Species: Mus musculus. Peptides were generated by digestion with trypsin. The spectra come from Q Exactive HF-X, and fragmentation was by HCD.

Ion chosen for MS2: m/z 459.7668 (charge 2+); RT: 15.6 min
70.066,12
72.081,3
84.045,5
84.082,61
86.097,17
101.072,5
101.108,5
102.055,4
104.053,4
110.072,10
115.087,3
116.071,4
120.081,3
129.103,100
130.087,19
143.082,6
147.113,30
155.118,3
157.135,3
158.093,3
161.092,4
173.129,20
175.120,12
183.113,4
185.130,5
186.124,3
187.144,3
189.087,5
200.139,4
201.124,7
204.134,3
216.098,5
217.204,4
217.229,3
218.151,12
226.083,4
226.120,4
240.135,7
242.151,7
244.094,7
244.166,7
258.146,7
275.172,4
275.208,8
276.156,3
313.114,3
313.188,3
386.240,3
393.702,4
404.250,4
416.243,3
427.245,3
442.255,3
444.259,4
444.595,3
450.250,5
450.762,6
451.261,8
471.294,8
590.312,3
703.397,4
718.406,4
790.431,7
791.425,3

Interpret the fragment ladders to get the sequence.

Given a precursor m/z of 459.7668 and a charge of 2+, the neutral mass equals 917.519 Da.

y ladder from the C-terminus, baseline water + proton = 19.018:
y1 147.113: +128.095 = K
y2 275.208: +128.095 = K
y3 404.250: +129.042 = E
y(n) 590.312: +186.062 = perhaps W, or A + D, or E + G (order unknown)
y(n) 703.397: +113.085 = L/I
y(n) 790.431: +87.034 = S
The last y ion falls 128.10 short of MH+, which corresponds to K

That gives KSL[gap 186.062]EKK; these steps do not settle the rest. Each L may be isoleucine.

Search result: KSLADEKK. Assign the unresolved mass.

186.062 = AD (calculated 186.064)
Its calculated mass is 917.518 Da, and the precursor gives 917.519.

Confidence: 0.99
What each peak is: 84.045 [immonium E-H2O] | 84.082 [immonium K-NH3] | 86.097 [immonium L/I] | 101.108 [a1] | 102.055 [immonium E] | 129.103 [y1-H2O] | 130.087 [y1-NH3] | 147.113 [y1] | 258.146 [b5 2+] | 275.208 [y2] | 386.240 [y3-H2O] | 404.250 [y3] | 450.762 [parent-H2O 2+] | 590.312 [y5] | 703.397 [y6] | 790.431 [y7]